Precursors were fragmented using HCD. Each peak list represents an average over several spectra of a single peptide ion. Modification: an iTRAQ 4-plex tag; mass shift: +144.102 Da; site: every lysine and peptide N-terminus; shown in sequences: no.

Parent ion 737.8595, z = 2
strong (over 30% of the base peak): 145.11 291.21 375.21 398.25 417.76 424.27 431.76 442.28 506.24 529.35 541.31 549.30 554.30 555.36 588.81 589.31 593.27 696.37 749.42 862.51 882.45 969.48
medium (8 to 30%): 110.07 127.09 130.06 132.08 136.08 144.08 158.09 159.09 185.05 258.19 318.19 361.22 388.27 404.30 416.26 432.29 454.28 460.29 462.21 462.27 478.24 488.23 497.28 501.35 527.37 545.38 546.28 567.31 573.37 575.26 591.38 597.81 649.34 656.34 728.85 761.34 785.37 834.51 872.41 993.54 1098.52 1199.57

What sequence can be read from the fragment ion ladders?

Precursor m/z = 737.8595, charge = 2+, neutral mass = 1473.704 Da.

Series: y; read from: C-terminus; start: water plus a proton (19.018):
y ion 462.27: +443.25 = residues left unassigned
y ion 549.30: +87.03 = S
y ion 696.37: +147.07 = F
y ion 882.45: +186.08 = W
y ion 969.48: +87.03 = S
y ion 1098.52: +129.04 = E
y ion 1199.57: +101.05 = T
Between the last y ion and the whole peptide (MH+): 275.14 = M with the terminal +144.10

b series, read from the N-terminus, starting from a proton (1.007):
b ion 506.24: +505.23 = residues left unassigned
b ion 593.27: +87.03 = S

Sequence with mass gaps: MTESWFS<gap 443.25>.

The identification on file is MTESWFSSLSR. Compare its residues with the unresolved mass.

Gap 443.25 -> SLSR (443.249)
Peptide mass: 1473.704 Da (calculated).

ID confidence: 99%
Annotation: 145.11 -> cleaved tag, 158.09 -> y1-NH3, 159.09 -> Imm-W, 462.27 -> y4, 478.24 -> a3, 488.23 -> b3-H2O, 506.24 -> b3, 549.30 -> y5, 575.26 -> b4-H2O, 593.27 -> b4, 696.37 -> y6, 728.85 -> precursor-H2O^2+, 761.34 -> b5-H2O, 882.45 -> y7, 969.48 -> y8, 1098.52 -> y9, 1199.57 -> y10